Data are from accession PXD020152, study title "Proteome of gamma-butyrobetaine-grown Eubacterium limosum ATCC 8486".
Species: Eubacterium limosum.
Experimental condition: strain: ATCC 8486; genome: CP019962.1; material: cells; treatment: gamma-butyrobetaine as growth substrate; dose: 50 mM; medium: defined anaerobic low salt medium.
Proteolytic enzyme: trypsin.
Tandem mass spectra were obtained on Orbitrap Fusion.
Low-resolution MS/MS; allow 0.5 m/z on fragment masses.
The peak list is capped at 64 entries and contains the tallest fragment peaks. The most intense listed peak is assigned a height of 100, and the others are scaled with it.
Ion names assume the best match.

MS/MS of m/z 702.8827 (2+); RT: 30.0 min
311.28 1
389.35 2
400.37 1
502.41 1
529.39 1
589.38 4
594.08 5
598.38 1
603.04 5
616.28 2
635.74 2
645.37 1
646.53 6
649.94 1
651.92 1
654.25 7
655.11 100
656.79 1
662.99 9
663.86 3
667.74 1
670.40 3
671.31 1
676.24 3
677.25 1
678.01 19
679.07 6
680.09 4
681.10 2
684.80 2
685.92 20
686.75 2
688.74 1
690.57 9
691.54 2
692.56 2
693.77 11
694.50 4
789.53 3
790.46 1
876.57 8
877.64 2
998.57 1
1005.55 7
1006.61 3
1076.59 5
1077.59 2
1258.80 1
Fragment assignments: 502.41 y4, 589.38 y5, 603.04 y11^2, 646.53 y12^2, 690.57 y6, 691.54 y6 isotope, 693.77 p-H2O^2, 789.53 y7, 790.46 y7 isotope, 876.57 y8, 877.64 y8 isotope, 998.57 b10-H2O, 1005.55 y9, 1006.61 y9 isotope, 1076.59 y10, 1077.59 y10 isotope
Proposed sequence: LSQAESVTSLLEK
P(correct): 99%
Close rivals: nothing close
Modifications: none; Precursor mass error: +0.1 ppm; Matched intensity: 25%; Cleavages seen: 9 of 12; Protein's organism: Eubacterium limosum; Precursor neutral mass: 1403.751 Da